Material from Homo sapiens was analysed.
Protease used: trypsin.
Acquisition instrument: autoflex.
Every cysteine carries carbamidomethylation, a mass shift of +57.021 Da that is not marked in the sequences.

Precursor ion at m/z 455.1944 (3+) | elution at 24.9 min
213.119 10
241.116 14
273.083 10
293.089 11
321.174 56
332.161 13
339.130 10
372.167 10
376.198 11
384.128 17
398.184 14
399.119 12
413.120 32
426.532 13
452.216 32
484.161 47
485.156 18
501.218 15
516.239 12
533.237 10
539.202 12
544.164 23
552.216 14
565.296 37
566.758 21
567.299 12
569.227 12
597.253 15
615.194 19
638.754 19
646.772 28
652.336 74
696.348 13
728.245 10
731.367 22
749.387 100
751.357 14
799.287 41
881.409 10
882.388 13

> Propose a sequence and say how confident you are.
ACDHMPSLMSSK - 99%

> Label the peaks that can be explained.
y3 at 321.174; internal SLM at 332.161; internal CDH at 413.120; y4 at 452.216; b4 at 484.161; internal CDHM at 544.164; y5 at 565.296; y10²⁺ at 566.758; b5 at 615.194; y11²⁺ at 646.772; y6 at 652.336; y7-H2O at 731.367; y7 at 749.387; b7 at 799.287